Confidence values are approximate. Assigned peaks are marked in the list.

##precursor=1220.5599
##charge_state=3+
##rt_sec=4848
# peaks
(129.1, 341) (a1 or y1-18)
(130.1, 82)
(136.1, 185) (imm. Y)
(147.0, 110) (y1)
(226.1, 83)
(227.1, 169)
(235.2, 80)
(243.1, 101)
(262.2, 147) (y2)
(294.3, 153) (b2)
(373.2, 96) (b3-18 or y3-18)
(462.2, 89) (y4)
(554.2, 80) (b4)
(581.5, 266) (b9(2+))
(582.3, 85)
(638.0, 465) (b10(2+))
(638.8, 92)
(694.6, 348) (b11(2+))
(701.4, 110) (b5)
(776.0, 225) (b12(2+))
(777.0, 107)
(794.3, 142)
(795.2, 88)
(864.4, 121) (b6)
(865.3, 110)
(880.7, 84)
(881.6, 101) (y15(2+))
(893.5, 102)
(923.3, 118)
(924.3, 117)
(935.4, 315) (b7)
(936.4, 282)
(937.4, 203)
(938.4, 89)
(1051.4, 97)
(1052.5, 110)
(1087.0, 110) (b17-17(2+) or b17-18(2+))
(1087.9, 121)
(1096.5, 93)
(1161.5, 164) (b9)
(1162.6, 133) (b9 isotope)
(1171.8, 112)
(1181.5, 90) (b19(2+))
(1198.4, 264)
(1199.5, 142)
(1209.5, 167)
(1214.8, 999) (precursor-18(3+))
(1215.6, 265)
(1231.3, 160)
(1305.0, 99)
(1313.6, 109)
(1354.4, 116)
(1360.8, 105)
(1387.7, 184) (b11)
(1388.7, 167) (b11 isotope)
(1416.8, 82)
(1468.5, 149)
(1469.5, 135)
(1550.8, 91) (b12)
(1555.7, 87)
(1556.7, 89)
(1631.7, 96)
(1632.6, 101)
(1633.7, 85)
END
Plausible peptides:
- RHPYFYAPELLYYANKYNGVFQECCQAEDK 99%
PTMs: none
Error: -1.9 ppm
Matched intensity: 51%
Bonds covered: 14 of 29
Protein's organism: Bos taurus
Observed mass: 3658.658 Da

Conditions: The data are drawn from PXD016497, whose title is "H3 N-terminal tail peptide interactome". The sample originates from Xenopus laevis. Conditions of this sample: material: egg extract; extract: biotinylated H3.3 N-terminal tail peptide pull-down, streptavidin beads. Protein digestion was performed with trypsin. Run on Orbitrap Fusion, fragmented with HCD. Fragment m/z values are accurate only to about 0.5.